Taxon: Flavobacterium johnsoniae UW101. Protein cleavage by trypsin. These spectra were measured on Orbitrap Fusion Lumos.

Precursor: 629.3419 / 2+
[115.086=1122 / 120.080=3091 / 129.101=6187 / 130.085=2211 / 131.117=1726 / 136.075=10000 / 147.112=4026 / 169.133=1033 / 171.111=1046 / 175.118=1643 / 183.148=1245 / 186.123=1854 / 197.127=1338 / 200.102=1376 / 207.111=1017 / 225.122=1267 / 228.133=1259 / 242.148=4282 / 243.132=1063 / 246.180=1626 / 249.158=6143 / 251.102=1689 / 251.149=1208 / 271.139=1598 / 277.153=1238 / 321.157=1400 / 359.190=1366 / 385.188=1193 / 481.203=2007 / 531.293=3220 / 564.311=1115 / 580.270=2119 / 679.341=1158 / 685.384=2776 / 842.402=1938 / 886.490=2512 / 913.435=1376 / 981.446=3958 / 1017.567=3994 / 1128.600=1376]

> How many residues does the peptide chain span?
Its length is 11 residues.

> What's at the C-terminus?
Lysine (K).

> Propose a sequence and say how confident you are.
DDLHVVYAVVK, probability 0.99

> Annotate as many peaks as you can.
136.075: imm Y, 129.101: y1-H2O, 147.112: y1, 130.085: y1-NH3, 580.270: b5, 481.203: b4, 842.402: b7, 246.180: y2, 913.435: b8, 679.341: b6